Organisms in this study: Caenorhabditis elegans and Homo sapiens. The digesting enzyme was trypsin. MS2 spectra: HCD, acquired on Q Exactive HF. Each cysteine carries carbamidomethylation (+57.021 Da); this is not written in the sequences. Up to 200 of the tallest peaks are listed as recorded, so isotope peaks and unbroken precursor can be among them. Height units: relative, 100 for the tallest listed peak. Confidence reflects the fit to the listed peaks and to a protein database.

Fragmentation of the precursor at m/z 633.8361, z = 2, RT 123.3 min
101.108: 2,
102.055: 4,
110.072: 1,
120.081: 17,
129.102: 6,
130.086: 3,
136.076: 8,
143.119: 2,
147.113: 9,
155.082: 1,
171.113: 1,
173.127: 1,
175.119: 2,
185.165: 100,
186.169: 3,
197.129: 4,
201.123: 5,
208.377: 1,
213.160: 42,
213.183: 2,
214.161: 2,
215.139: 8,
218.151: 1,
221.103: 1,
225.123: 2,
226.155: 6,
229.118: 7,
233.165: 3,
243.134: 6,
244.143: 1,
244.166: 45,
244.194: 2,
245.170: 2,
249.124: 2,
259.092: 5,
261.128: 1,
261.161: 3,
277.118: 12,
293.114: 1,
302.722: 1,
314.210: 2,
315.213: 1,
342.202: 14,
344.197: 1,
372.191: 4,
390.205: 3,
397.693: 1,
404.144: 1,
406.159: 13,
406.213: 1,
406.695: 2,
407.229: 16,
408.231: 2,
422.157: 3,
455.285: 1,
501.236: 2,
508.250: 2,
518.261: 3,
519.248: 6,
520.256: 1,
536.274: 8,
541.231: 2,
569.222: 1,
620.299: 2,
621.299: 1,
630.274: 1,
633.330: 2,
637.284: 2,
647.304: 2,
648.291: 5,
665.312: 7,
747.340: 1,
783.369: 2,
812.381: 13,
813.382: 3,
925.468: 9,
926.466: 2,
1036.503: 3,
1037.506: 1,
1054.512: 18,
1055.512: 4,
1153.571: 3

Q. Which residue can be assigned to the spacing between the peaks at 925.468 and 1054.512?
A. Delta = 129.044; match: glutamate (E) (residue mass 129.043).

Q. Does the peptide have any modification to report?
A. Negative.

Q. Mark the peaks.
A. {"101.108": "immonium K", "102.055": "immonium E", "120.081": "immonium F", "129.102": "y1-H2O", "130.086": "y1-NH3", "136.076": "immonium Y", "147.113": "y1", "185.165": "a2", "186.169": "a2 isotope", "201.123": "internal VE-CO", "213.160": "b2", "214.161": "b2 isotope", "215.139": "internal EL-CO", "225.123": "internal EL-H2O", "226.155": "y2-H2O", "229.118": "internal VE", "233.165": "internal LF-CO", "243.134": "internal EL", "244.166": "y2", "245.170": "y2 isotope", "249.124": "internal FE-CO", "259.092": "internal EE", "261.161": "internal LF", "277.118": "internal FE", "293.114": "internal EY", "314.210": "a3", "342.202": "b3", "390.205": "y3-NH3", "397.693": "y6-H2O++", "404.144": "internal EEY-H2O", "406.159": "internal FEE", "406.695": "y6++", "407.229": "y3", "408.231": "y3 isotope", "422.157": "internal EEY", "455.285": "b4", "518.261": "y4-H2O", "519.248": "y4-NH3", "520.256": "y4-NH3 isotope", "536.274": "y4", "569.222": "internal FEEY", "647.304": "y5-H2O", "648.291": "y5-NH3", "665.312": "y5", "812.381": "y6", "813.382": "y6 isotope", "925.468": "y7", "926.466": "y7 isotope", "1036.503": "y8-H2O", "1037.506": "y8-H2O isotope", "1054.512": "y8", "1055.512": "y8 isotope", "1153.571": "y9"}

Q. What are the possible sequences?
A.
  LVELFEEYPK 0.99

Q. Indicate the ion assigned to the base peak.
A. Ion a2 is the peak at m/z 185.165: the first 2 residues (LV), charge 1+, minus CO.

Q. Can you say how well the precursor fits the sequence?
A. Error +2.6 ppm vs. calculated m/z 633.8345.

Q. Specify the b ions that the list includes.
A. b2, b3 and b4.

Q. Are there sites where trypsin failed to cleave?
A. No missed sites.